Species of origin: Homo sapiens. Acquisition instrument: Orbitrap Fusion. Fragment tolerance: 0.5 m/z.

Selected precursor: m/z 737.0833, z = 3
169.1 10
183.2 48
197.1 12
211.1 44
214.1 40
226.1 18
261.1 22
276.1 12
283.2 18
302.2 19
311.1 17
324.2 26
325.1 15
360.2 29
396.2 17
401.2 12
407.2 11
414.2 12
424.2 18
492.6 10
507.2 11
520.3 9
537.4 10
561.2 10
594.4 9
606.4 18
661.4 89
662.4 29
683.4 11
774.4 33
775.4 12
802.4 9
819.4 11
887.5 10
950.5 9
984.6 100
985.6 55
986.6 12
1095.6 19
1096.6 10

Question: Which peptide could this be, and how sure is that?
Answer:
* VNPILGPQMFQPILPYVFK(+8.01) (0.99)

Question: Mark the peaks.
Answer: b2-NH3 = 197.1 | b2 = 214.1 | a3 = 283.2 | y2 = 302.2 | b3 = 311.1 | a4 = 396.2 | y3 = 401.2 | b4-NH3 = 407.2 | b4 = 424.2 | b5-NH3 = 520.3 | b5 = 537.4 | b6 = 594.4 | y5 = 661.4 | y5 13C = 662.4 | y6 = 774.4 | y6 13C = 775.4 | b8-NH3 = 802.4 | b8 = 819.4 | y7 = 887.5 | b9 = 950.5 | y8 = 984.6 | y8 13C = 985.6 | y9-NH3 = 1095.6 | y9-NH3 13C = 1096.6

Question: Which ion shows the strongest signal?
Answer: That's y8 at m/z 984.6, in other words the last 8 residues (PILPYVFK), charge 1+.

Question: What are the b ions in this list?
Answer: b2, b3, b4, b5, b6, b8 and b9.

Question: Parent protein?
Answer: Importin-11 (IPO11, Q9UI26), residues 758 to 776.